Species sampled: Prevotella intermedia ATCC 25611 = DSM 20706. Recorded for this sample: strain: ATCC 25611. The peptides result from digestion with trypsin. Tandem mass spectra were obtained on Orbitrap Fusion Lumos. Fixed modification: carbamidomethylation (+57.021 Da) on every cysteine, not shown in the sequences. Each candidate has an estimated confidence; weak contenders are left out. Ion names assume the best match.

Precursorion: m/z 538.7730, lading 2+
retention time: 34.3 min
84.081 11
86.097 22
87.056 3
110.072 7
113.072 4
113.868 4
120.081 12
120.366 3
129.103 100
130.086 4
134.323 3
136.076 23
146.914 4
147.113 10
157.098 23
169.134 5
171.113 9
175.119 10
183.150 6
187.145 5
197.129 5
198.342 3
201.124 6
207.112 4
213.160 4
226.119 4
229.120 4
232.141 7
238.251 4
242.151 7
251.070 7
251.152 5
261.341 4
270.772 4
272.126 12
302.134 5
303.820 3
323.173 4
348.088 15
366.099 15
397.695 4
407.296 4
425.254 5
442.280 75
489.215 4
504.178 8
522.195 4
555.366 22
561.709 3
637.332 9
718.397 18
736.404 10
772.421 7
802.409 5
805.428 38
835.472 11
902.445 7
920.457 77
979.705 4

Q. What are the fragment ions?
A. y1 = 175.119; y2 = 232.141; y4 = 442.280; y5 = 555.366; y6 = 718.397; y7 = 805.428; y8 = 920.457; b2 = 157.098; b3 = 272.126; b5 = 522.195; y4-NH3 = 425.254; b5-H2O = 504.178; a2 = 129.103; internal IG = 171.113; internal SM[+31.9898] = 251.070; internal DSM[+31.9898]-H2O = 348.088; internal DSM[+31.9898] = 366.099; imm(L/I) = 86.097

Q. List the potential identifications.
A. GVDSM[+31.9898]IPIGR
ID confidence: fairly high
Runners-up: none in contention

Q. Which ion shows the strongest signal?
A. Ion a2 is the peak at m/z 129.103: the first 2 residues (GV), charge 1+, minus CO.

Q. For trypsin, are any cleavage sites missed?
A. Count: 0.

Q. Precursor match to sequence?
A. Error in ppm: -1.6 (calculated m/z 538.7739).

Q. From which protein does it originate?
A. ATP synthase subunit alpha (atpA, A0A0H5B643), residues 156 to 165.